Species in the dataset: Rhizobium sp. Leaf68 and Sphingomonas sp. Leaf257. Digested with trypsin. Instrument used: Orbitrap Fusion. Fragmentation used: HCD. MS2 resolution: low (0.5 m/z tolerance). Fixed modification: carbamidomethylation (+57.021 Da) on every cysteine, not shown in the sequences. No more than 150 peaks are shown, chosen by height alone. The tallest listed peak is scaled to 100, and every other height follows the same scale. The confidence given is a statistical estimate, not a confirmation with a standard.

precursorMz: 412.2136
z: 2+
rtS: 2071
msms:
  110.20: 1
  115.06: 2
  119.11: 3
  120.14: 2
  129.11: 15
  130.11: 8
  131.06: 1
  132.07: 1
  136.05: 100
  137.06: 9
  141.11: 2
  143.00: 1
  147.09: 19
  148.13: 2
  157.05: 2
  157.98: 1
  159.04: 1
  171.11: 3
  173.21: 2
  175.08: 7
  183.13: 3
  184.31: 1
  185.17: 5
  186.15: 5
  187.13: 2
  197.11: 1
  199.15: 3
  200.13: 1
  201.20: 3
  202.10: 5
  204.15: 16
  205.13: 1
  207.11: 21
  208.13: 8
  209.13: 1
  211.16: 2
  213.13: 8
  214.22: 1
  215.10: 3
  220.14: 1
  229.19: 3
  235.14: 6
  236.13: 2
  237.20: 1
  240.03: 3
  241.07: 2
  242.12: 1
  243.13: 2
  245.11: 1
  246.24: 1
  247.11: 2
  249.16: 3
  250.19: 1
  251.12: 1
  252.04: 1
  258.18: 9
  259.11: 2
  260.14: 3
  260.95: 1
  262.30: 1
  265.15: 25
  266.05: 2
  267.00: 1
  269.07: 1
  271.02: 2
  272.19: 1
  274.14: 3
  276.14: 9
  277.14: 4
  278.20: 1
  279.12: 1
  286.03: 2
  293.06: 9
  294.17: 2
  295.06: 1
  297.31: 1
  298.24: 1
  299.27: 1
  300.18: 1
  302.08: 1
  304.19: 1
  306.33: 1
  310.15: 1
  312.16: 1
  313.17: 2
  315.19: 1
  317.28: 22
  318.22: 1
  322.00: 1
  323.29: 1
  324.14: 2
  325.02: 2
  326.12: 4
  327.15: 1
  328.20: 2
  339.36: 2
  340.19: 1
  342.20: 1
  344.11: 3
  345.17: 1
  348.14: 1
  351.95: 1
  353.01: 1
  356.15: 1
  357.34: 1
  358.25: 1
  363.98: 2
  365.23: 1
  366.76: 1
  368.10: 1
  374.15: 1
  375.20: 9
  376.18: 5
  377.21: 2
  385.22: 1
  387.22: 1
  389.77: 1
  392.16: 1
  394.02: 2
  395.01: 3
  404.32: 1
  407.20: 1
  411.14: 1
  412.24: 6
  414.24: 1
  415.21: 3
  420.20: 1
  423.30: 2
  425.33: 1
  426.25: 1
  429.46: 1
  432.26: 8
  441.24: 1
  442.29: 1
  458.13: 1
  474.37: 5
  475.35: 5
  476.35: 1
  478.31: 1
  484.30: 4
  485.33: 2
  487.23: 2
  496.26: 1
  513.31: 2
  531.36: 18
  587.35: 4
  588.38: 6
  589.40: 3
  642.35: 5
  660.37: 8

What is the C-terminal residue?
Lysine, symbol K.

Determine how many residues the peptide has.
A total of 7 residues.

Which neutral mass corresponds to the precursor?
Evaluating 2 × (m/z − 1.00728) gives 822.413 Da.

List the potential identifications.
YEVDLGK
Confidence in the match: 99%
Next best: nothing close

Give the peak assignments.
  265.15 a2
  317.28 y3
  147.09 y1
  531.36 y5
  204.15 y2
  129.11 y1-H2O
  293.06 b2
  375.20 b3-NH3
  276.14 b2-NH3
  432.26 y4
  660.37 y6
  642.35 y6-H2O
  415.21 y4-NH3

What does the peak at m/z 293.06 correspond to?
Assignment for m/z 293.06: b2, i.e. the first 2 residues (YE), charge 1+.

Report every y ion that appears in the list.
y1, y2, y3, y4, y5 and y6.

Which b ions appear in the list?
b2.

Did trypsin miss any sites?
Zero missed sites.